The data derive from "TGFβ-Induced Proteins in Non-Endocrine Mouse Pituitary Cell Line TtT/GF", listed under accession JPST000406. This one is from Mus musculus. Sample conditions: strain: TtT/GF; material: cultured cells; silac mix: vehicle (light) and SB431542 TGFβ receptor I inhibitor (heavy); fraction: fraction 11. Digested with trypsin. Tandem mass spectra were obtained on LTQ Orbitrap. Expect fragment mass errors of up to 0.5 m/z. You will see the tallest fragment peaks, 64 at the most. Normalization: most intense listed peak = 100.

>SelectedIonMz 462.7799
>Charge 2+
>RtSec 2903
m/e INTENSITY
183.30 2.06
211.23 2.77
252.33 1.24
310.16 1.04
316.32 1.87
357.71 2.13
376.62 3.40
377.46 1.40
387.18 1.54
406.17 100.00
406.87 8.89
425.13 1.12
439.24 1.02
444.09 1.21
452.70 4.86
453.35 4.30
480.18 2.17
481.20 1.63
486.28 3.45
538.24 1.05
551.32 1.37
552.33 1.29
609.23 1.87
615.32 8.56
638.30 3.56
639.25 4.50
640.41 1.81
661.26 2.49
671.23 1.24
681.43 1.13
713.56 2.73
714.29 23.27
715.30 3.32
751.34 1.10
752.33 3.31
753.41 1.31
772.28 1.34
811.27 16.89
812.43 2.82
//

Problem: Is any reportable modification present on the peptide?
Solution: Yes. Modification entry: a heavy SILAC label on K8.

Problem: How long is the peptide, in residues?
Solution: Its length is 8 residues.

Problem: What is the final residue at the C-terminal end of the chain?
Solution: Lysine, K.

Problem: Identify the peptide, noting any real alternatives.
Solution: LPVEVAYK[Label:13C(6)]
Confidence in the match: 99%
Other possibilities: n/a

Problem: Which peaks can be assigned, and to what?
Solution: 183.30 (a2) | 211.23 (b2) | 357.71 (y6++) | 406.17 (y7++) | 486.28 (y4) | 615.32 (y5) | 714.29 (y6) | 715.30 (y6 M+1) | 811.27 (y7) | 812.43 (y7 M+1)

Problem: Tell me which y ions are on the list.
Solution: y4, y5, y6 and y7.

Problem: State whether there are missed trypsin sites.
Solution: The peptide contains none.

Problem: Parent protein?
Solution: Plectin (Plec, Q9QXS1), residues 4205 to 4212.